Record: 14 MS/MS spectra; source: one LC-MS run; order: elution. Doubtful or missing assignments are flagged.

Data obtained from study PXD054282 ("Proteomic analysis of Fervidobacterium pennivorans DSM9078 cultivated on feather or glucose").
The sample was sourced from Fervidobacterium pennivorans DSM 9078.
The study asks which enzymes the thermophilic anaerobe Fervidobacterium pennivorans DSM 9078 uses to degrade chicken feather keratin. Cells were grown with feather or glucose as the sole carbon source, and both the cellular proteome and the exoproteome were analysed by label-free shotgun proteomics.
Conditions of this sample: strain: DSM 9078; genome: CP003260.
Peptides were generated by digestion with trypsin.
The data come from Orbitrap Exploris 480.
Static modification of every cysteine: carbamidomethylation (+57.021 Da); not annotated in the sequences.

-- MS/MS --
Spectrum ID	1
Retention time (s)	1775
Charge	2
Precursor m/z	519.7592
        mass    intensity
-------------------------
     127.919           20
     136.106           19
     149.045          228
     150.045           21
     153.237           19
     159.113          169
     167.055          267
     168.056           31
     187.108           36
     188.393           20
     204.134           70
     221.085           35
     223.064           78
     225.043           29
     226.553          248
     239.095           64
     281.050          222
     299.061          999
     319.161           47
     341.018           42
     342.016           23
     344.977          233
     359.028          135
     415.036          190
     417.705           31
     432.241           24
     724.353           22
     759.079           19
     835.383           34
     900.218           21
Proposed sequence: SVQYEIDGK
Confidence: 90%
Next best: none
Modified residues: none; Protein: Glycoside hydrolase family 13 (Ferpe_1722, H9UE35); Taxon: Fervidobacterium pennivorans
Marked peaks: 204.134 [y2] | 319.161 [y3] | 432.241 [y4] | 724.353 [y6] | 187.108 [b2] | 835.383 [b7] | 417.705 [y7-H2O^2+] | 159.113 [a2]

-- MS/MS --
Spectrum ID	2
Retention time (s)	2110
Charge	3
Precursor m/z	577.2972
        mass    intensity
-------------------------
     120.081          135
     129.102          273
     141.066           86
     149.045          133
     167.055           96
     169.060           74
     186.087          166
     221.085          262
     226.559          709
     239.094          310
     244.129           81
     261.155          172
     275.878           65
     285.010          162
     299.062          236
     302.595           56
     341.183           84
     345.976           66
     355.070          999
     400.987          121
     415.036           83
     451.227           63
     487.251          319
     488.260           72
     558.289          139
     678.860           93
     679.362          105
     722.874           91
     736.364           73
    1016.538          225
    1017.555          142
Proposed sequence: ANTSPDKPTLFAPENK
Confidence: 90%
Next best: none
Modified residues: none; Protein: Fibronectin type III domain-containing protein (Ferpe_0089, H9U9Q8); Taxon: Fervidobacterium pennivorans
Marked peaks: 261.155 [y2] | 487.251 [y4] | 244.129 [y4^2+] | 558.289 [y5] | 1016.538 [y9] | 678.860 [y12^2+] | 186.087 [b2] | 129.102 [y1-H2O] | 169.060 [b2-NH3] | 341.183 [int(PDK)] | 120.081 [immonium F] | 679.362 [y12^2+ iso1]

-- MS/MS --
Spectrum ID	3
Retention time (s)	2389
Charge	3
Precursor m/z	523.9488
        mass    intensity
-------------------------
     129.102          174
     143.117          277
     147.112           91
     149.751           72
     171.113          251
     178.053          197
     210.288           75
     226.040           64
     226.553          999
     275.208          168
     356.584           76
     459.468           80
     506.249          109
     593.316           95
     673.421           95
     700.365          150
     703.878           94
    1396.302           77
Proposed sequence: VAVDM(ox)VHEGLIDKK
Confidence: 90%
Next best: none
Modified residues: oxidation on M5; Protein: Pyruvate, phosphate dikinase (Ferpe_0884, H9UBV4); Taxon: Fervidobacterium pennivorans
Marked peaks: 147.112 [y1] | 275.208 [y2] | 673.421 [y6] | 593.316 [y10^2+] | 700.365 [y12^2+] | 171.113 [b2] | 129.102 [y1-H2O] | 143.117 [a2]

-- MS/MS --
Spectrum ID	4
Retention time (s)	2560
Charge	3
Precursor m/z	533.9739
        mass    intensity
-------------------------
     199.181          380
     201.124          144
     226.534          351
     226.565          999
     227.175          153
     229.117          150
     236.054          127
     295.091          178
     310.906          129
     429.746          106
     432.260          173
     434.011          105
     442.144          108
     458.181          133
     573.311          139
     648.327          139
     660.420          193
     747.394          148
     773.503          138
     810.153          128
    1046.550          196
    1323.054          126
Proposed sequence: IIEVVNGKVTDSAVR
Confidence: 90%
Next best: none
Modified residues: none; Protein: CotH protein (Ferpe_1819, H9UEC7); Taxon: Fervidobacterium pennivorans
Marked peaks: 432.260 [y4] | 648.327 [y6] | 747.394 [y7] | 1046.550 [y10] | 573.311 [y11^2+] | 227.175 [b2] | 199.181 [a2]

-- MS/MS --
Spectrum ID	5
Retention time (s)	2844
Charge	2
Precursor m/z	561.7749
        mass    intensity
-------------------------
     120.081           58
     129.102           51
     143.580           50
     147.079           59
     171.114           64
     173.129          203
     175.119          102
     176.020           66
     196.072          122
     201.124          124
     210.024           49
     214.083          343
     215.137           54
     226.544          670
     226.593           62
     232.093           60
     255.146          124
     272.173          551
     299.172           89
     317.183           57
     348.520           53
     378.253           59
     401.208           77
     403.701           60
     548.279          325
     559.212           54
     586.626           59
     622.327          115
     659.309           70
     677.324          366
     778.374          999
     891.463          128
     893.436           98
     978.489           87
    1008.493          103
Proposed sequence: GSSLTEFEPR
Confidence: 99%
Next best: none
Modified residues: none; Protein: ABC-type dipeptide transport system, periplasmic component (Ferpe_2007, H9UEW1); Taxon: Fervidobacterium pennivorans
Marked peaks: 175.119 [y1] | 272.173 [y2] | 401.208 [y3] | 548.279 [y4] | 677.324 [y5] | 778.374 [y6] | 891.463 [y7] | 978.489 [y8] | 232.093 [b3] | 255.146 [y2-NH3] | 659.309 [y5-H2O] | 214.083 [b3-H2O] | 173.129 [int(SL-CO)] | 201.124 [int(SL)] | 215.137 [int(LT)] | 120.081 [immonium F]

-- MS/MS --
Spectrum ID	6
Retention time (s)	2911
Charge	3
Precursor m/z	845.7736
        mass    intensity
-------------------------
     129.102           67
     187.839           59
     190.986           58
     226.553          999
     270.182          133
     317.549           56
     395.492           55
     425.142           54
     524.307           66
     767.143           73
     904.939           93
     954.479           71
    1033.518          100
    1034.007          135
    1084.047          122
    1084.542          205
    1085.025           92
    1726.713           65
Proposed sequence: IGVVTGTVSQGEDEYRGAENVVKK
Confidence: 60%
Next best: something else, probability 40%
Marked peaks: 904.939 [y16^2+] | 954.479 [y17^2+] | 1033.518 [y19^2+] | 1084.047 [y20^2+] | 270.182 [b3] | 129.102 [y1-H2O] | 1084.542 [y20^2+ iso1]

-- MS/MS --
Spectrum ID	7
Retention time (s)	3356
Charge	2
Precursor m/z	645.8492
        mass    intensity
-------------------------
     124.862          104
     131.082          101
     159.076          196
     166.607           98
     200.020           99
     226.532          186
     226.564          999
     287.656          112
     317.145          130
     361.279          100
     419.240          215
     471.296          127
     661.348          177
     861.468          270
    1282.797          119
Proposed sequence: SATGISLAGISEGK
Confidence: 90%
Next best: none
Modified residues: none; Protein: Uncharacterized protein (Ferpe_2000, H9UEV5); Taxon: Fervidobacterium pennivorans
Marked peaks: 661.348 [y7] | 861.468 [y9] | 159.076 [b2] | 317.145 [b4] | 131.082 [a2]

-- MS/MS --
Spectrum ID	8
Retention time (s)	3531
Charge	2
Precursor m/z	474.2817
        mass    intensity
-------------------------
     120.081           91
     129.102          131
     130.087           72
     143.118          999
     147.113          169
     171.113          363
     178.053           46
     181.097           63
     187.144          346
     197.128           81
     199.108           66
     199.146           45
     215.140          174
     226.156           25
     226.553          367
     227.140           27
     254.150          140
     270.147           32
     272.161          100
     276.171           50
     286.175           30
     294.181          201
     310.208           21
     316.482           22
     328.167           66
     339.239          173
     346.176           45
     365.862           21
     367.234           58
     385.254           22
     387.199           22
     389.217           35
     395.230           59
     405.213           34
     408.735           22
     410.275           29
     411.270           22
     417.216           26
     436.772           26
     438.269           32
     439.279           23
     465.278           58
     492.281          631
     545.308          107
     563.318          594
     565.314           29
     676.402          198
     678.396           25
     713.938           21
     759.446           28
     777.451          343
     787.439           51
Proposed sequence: GLTLAPTFK
Confidence: 99%
Next best: none
Modified residues: none; Protein: Uncharacterized protein (Ferpe_1924, H9UEN0); Taxon: Fervidobacterium pennivorans
Marked peaks: 147.113 [y1] | 294.181 [y2] | 395.230 [y3] | 492.281 [y4] | 563.318 [y5] | 676.402 [y6] | 777.451 [y7] | 171.113 [b2] | 272.161 [b3] | 129.102 [y1-H2O] | 130.087 [y1-NH3] | 276.171 [y2-H2O] | 545.308 [y5-H2O] | 759.446 [y7-H2O] | 254.150 [b3-H2O] | 367.234 [b4-H2O] | 438.269 [b5-H2O] | 143.118 [a2] | 465.278 [parent-H2O^2+] | 181.097 [int(PT-H2O)] | 187.144 [int(LT-CO)] | 197.128 [int(LT-H2O)] | 199.108 [int(PT)] | 215.140 [int(LT)] | 270.147 [int(APT)] | 286.175 [int(TLA)] | 328.167 [int(PTF-H2O)] | 346.176 [int(PTF)] | 417.216 [int(APTF)] | 120.081 [immonium F]

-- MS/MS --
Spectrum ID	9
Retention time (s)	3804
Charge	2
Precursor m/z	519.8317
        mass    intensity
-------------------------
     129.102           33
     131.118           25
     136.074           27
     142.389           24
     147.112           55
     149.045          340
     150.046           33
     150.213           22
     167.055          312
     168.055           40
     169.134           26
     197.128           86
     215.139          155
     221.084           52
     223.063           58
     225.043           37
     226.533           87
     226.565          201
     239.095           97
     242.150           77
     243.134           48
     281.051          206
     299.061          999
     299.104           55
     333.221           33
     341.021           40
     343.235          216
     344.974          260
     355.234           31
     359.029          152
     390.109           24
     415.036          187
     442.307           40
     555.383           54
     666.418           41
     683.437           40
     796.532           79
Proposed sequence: EIIQIVPVK
Confidence: 99%
Next best: none
Modified residues: none; Protein: C-terminal processing peptidase (Ferpe_1946, H9UEQ2); Taxon: Fervidobacterium pennivorans
Marked peaks: 147.112 [y1] | 343.235 [y3] | 442.307 [y4] | 555.383 [y5] | 683.437 [y6] | 796.532 [y7] | 243.134 [b2] | 129.102 [y1-H2O] | 666.418 [y6-NH3] | 215.139 [a2]

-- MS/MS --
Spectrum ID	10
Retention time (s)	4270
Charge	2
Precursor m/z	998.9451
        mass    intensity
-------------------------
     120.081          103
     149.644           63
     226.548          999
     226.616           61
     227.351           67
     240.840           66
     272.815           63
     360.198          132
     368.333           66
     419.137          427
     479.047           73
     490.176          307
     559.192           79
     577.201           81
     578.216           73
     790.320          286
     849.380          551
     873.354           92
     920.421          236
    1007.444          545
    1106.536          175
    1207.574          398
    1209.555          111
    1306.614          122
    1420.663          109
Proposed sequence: (pyro)-QCFASNVTVSAPNYDNAR
Confidence: 99%
Next best: none
Modified residues: cyclisation to pyroglutamate on the N-terminus; Protein: GLUG motif-containing protein (Ferpe_1998, H9UEV3); Taxon: Fervidobacterium pennivorans
Marked peaks: 360.198 [y3] | 849.380 [y7] | 920.421 [y8] | 1007.444 [y9] | 1106.536 [y10] | 1207.574 [y11] | 1306.614 [y12] | 1420.663 [y13] | 419.137 [b3] | 490.176 [b4] | 577.201 [b5] | 790.320 [b7] | 559.192 [b5-H2O] | 873.354 [b8-H2O] | 120.081 [immonium F]

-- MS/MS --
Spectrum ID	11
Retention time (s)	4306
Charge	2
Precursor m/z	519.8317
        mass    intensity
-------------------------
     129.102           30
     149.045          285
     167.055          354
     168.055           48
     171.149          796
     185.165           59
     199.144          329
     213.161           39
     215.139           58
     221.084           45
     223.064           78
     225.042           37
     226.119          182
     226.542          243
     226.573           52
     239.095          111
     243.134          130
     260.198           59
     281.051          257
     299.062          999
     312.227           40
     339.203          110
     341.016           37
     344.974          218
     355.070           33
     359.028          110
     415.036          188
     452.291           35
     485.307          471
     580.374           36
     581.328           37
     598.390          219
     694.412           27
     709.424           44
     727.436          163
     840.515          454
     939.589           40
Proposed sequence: VVLELPQIK
Confidence: 99%
Next best: none
Modified residues: none
Marked peaks: 260.198 [y2] | 485.307 [y4] | 598.390 [y5] | 727.436 [y6] | 840.515 [y7] | 939.589 [y8] | 199.144 [b2] | 312.227 [b3] | 129.102 [y1-H2O] | 709.424 [y6-H2O] | 171.149 [a2] | 185.165 [int(VL-CO)] | 213.161 [int(VL)] | 215.139 [int(LE-CO)] | 226.119 [int(PQ)] | 243.134 [int(LE)] | 339.203 [int(LPQ)]

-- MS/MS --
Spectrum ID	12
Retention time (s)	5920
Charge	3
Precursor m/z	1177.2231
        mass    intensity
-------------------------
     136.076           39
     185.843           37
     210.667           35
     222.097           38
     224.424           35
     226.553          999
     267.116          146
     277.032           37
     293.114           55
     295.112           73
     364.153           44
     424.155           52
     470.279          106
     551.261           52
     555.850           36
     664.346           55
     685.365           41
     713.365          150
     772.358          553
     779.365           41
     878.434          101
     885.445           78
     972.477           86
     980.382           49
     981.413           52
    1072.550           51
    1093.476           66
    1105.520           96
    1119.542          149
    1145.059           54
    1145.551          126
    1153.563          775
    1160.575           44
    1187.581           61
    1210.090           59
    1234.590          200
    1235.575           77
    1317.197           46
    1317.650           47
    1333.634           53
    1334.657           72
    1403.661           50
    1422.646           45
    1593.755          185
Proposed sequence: MYEATDWTIIPPFKNEPYVDFSIPENEQR
Confidence: 90%
Next best: none
Modified residues: none; Protein: L-glutamate gamma-semialdehyde dehydrogenase (Ferpe_1995, H9UEV0); Taxon: Fervidobacterium pennivorans
Marked peaks: 772.358 [y6] | 885.445 [y7] | 972.477 [y8] | 1119.542 [y9] | 1333.634 [y11] | 1593.755 [y13] | 1153.563 [y19^2+] | 1210.090 [y20^2+] | 295.112 [b2] | 424.155 [b3] | 1145.059 [y19-NH3^2+] | 980.382 [b8-H2O] | 1093.476 [b9-H2O] | 267.116 [a2] | 293.114 [int(YE)] | 364.153 [int(YEA)] | 470.279 [int(PPFK)] | 713.365 [int(PPFKNE)] | 136.076 [immonium Y] | 1145.551 [y19-NH3^2+ iso1]

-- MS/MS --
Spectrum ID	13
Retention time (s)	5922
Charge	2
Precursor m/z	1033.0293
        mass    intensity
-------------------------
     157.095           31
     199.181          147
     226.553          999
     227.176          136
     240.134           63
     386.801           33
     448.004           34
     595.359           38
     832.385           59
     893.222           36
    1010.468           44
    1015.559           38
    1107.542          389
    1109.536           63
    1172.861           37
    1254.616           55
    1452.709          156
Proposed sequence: LIVGTEPTFPPFEFVDEK
Confidence: 90%
Next best: none
Modified residues: none; Protein: Amino acid ABC transporter substrate-binding protein, PAAT family (Ferpe_1208, H9UCQ3); Taxon: Fervidobacterium pennivorans
Marked peaks: 1107.542 [y9] | 1254.616 [y10] | 1452.709 [y12] | 227.176 [b2] | 199.181 [a2]

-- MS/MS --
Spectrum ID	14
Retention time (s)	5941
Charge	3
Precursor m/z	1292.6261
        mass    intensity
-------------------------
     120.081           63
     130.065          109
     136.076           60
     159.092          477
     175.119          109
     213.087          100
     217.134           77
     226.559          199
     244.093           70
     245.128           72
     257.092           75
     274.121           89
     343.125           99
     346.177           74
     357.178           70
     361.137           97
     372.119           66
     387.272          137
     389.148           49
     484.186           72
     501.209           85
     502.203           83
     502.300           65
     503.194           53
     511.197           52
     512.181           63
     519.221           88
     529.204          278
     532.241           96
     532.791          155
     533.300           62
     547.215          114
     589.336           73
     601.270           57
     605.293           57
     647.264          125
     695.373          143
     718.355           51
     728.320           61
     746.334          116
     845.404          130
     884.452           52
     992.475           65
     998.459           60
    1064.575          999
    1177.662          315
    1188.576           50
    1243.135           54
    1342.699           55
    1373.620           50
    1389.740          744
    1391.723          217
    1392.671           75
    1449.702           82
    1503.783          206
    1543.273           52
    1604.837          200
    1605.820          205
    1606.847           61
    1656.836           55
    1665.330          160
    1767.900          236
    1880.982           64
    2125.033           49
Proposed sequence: WSDGTPFTADDVVFTLNEIYTNPDIPSSYKDVIR
Confidence: 90%
Next best: none
Modified residues: none; Protein: ABC-type dipeptide transport system, periplasmic component (Ferpe_1837, H9UEE5); Taxon: Fervidobacterium pennivorans
Marked peaks: 175.119 [y1] | 387.272 [y3] | 502.300 [y4] | 1064.575 [y9] | 532.791 [y9^2+] | 1177.662 [y10] | 589.336 [y10^2+] | 1389.740 [y12] | 695.373 [y12^2+] | 1503.783 [y13] | 1604.837 [y14] | 1767.900 [y15] | 884.452 [y15^2+] | 1880.982 [y16] | 1243.135 [y21^2+] | 1543.273 [y27^2+] | 1665.330 [y29^2+] | 274.121 [b2] | 389.148 [b3] | 547.215 [b5] | 1656.836 [y29-NH3^2+] | 529.204 [b5-H2O] | 519.221 [a5] | 213.087 [int(PD)] | 217.134 [int(PF-CO)] | 244.093 [int(NE)] | 245.128 [int(PF)] | 346.177 [int(TPF)] | 357.178 [int(LNE)] | 361.137 [int(SDGT)] | 532.241 [int(PFTAD)] | 647.264 [int(PFTADD)] | 120.081 [immonium F] | 136.076 [immonium Y] | 159.092 [immonium W]